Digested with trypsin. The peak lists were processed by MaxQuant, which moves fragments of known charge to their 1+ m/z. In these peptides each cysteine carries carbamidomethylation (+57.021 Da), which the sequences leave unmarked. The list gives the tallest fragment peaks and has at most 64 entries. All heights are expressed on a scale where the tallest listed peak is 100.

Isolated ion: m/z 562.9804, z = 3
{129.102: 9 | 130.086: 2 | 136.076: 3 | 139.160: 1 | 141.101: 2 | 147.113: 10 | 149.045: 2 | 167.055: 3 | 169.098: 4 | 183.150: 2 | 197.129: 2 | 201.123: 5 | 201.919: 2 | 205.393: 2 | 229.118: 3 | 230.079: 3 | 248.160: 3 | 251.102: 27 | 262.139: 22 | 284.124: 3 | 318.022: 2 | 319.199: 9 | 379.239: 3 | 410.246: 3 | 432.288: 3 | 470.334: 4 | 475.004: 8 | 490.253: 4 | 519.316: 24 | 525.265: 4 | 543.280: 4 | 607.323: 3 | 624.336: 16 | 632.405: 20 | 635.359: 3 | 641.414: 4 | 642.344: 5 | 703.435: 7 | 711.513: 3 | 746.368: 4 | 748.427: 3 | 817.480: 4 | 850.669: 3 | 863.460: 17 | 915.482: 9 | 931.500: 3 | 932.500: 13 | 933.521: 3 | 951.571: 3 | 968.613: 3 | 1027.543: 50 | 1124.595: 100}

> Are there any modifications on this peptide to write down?
Modifications to report: none.

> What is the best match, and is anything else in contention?
QIVDSVIDNAISIATK
Probability correct: 99%
Competing matches: none

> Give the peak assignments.
y5+ = 519.316, y6+ = 632.405, b6-H2O+ = 624.336, y9+ = 932.500, y1+ = 147.113, y9-NH3+ = 915.482, y3+ = 319.199, y1-H2O+ = 129.102, y7+ = 703.435, b6+ = 642.344, b5+ = 543.280, b5-H2O+ = 525.265, y8+ = 817.480, y4+ = 432.288, y2+ = 248.160, y1-NH3+ = 130.086

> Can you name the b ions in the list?
b5 and b6.

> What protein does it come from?
Brefeldin A-inhibited guanine nucleotide-exchange protein 1-like isoform X1 (LOC113498012, A0A7E5VZH9, Trichoplusia ni), residues 274 to 289; the same sequence is also encoded elsewhere (other genes: 1).

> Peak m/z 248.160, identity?
Ion: y2+. m/z: 248.160. Corresponds to the last 2 residues (TK), charge 1+.

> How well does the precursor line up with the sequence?
The m/z should be 562.9806 in theory, so the error is -0.4 ppm.